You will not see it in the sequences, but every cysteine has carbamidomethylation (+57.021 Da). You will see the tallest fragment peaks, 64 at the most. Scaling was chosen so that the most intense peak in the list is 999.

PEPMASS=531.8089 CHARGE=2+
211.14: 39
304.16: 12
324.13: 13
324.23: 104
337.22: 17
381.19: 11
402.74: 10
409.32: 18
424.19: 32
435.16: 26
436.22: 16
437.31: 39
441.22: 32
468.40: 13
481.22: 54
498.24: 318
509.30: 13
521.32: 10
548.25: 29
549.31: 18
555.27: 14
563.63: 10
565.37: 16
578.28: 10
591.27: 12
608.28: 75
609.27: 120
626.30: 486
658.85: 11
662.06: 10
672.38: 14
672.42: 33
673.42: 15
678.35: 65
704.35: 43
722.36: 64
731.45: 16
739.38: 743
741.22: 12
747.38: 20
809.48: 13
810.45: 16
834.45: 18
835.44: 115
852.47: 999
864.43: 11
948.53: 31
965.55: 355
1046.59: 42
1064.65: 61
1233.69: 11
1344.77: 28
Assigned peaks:
852.47 y7+
739.38 y6+
626.30 y5+
965.55 y8+
498.24 y4+
609.27 y5-NH3+
835.44 y7-NH3+
324.23 b3+
608.28 y5-H2O+
722.36 y6-NH3+
481.22 y4-NH3+
437.31 b4+
211.14 b2+
441.22 y3+
424.19 y3-NH3+
948.53 y8-NH3+
834.45 y7-H2O+
409.32 a4+
565.37 b5+
324.13 int. GHE
304.16 y2+
ID: PILLQGHER, 99%
Formula: C47H79N15O13 | Mass error: +4.8 ppm | Explained intensity: 85% | Bond coverage: 7 of 8 | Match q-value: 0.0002 | Protein: Eukaryotic translation initiation factor 3 subunit I (Eif3i, Q9QZD9) | Protein positions: 3-11 | Residues whose order the peaks leave open: E8-R9

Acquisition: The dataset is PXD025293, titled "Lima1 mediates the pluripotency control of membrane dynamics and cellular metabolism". Species: Mus musculus. Digestion of the proteins employed trypsin. The measurements were made on timsTOF Pro. Where isotope peaks gave a fragment's charge, it was converted to its singly charged m/z.